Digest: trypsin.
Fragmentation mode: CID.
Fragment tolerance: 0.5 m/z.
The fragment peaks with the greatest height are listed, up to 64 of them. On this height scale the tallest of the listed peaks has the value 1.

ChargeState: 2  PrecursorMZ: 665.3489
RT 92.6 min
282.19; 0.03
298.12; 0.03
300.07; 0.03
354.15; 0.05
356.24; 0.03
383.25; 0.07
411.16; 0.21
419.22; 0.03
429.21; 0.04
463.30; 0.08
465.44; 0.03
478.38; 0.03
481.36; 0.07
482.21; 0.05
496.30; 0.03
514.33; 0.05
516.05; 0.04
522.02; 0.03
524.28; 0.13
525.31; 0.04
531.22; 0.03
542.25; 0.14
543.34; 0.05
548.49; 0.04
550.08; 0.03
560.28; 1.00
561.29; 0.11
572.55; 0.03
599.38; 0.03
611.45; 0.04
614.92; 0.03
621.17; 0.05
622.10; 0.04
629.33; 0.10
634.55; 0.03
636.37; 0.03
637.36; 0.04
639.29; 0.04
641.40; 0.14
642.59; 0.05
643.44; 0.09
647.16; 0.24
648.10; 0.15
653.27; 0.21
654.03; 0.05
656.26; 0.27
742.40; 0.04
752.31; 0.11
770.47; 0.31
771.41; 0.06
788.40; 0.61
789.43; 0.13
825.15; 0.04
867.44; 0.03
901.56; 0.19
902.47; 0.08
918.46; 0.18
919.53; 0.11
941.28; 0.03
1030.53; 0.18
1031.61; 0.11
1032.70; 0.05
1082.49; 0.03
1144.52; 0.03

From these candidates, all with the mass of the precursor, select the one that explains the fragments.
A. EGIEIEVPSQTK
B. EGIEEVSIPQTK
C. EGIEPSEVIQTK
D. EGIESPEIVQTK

Answer: A (EGIEIEVPSQTK). Compare the matched b and y ions: 13 for A, 7 for B, 8 for C and 8 for D.

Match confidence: confident
Explained peaks:
463.30  y4
560.28  y5 +P
788.40  y7 +EV
901.56  y8 +I
1030.53  y9 +E
300.07  b3 +EGI
429.21  b4 +E
542.25  b5 +I
770.47  b7 +EV
867.44  b8 +P
1082.49  b10 +SQ
641.40  y6-18
282.19  b3-18
411.16  b4-18
524.28  b5-18
653.27  b6-18
752.31  b7-18
514.33  a5
742.40  a7
656.26  p-18^2
525.31  b5-18 M+1
561.29  y5 M+1
642.59  y6-18 M+1
789.43  y7 M+1
902.47  y8 M+1
1031.61  y9 M+1